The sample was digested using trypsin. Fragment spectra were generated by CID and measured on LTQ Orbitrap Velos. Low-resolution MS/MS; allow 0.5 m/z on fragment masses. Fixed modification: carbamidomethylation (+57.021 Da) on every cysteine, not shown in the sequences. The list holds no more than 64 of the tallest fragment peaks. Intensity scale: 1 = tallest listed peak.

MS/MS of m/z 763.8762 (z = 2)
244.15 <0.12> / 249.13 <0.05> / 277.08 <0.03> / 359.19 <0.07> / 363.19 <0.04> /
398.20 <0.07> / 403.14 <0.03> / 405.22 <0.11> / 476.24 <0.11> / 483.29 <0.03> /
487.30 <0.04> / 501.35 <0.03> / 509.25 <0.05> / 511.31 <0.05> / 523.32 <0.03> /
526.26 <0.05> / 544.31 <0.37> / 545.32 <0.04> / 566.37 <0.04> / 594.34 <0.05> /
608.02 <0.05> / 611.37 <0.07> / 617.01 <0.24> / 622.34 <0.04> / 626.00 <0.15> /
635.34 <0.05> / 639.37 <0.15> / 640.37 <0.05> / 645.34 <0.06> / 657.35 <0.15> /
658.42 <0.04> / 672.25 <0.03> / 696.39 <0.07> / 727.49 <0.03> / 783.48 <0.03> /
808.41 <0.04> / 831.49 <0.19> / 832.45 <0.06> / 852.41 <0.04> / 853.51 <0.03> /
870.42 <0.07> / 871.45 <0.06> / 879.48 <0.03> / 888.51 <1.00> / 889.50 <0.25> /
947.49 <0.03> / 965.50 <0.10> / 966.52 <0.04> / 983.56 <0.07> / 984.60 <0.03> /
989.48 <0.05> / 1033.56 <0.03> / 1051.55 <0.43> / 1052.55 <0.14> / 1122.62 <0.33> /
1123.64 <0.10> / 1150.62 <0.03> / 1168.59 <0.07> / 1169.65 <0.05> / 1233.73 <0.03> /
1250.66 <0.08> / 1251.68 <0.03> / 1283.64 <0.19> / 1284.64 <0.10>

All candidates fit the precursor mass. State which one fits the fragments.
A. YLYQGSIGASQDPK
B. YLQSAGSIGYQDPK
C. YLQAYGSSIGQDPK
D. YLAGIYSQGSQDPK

Result: C, YLQAYGSSIGQDPK. Compare the matched b and y ions: 10 for A, 10 for B, 22 for C and 10 for D.

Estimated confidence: firm
Identified fragments: {"y2": 244.15, "y3": 359.19, "y4": 487.30, "y5": 544.31, "y6": 657.35, "y8": 831.49, "y9": 888.51, "y10": 1051.55, "y11": 1122.62, "y12": 1250.66, "y12++": 626.00, "b2": 277.08, "b3": 405.22, "b4": 476.24, "b5": 639.37, "b6": 696.39, "b7": 783.48, "b8": 870.42, "b9": 983.56, "b11": 1168.59, "b12": 1283.64, "y7-NH3": 727.49, "y10-H2O": 1033.56, "y12-H2O++": 617.01, "b5-NH3": 622.34, "b8-H2O": 852.41, "b9-H2O": 965.50, "b11-H2O": 1150.62, "a2": 249.13, "a5": 611.37, "y5 M+1": 545.32, "y6 M+1": 658.42, "y8 M+1": 832.45, "y9 M+1": 889.50, "b9 M+1": 984.60, "y10 M+1": 1052.55, "y11 M+1": 1123.64, "b11 M+1": 1169.65, "y12 M+1": 1251.68, "b12 M+1": 1284.64}